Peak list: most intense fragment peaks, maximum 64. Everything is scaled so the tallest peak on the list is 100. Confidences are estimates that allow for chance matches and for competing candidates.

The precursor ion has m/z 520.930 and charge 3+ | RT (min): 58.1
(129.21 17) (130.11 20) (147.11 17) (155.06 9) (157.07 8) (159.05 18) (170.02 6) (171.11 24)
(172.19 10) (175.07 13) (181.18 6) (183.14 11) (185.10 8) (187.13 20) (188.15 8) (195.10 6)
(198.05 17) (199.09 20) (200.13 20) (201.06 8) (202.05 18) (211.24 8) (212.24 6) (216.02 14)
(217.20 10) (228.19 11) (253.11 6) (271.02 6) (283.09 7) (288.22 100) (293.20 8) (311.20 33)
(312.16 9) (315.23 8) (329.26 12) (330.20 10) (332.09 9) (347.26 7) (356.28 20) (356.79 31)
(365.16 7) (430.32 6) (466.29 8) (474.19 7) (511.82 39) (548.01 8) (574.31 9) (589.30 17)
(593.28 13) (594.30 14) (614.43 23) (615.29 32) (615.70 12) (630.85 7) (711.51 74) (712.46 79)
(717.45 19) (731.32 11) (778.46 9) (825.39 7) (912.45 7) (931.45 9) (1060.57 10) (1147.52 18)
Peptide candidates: {"VSNLSEDVKDADLR": "very high"}
Calculated mass: 1559.7791 Da
Explained intensity: 30%
Backbone bonds with an ion: 11 of 13
Source protein: Eukaryotic translation initiation factor 3 subunit G (AB1Y20_009192, A0AB34K1G2)
Precursor neutral mass: 1559.768 Da
Annotation: y1-H2O (157.07) | a2 (159.05) | y1 (175.07) | b2 (187.13) | b3-H2O (283.09) | y2 (288.22) | y8³⁺ (311.20) | y8²⁺ (466.29) | y4 (474.19) | y10²⁺ (574.31) | y5 (589.30) | y11²⁺ (630.85) | y6 (717.45) | y13²⁺ (731.32) | y8 (931.45) | y9 (1060.57) | y10 (1147.52)

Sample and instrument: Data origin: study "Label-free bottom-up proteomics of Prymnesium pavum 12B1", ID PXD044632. Source organism: Prymnesium parvum. Sample details: strain: 12B1; material: lyophilized cell pellet; extract: tryptic peptides (urea/SDS lysate). Enzymatic digestion was performed using trypsin. The fragmentation method was HCD, and the measurements were made on Orbitrap Fusion. Fragment tolerance: 0.5 m/z.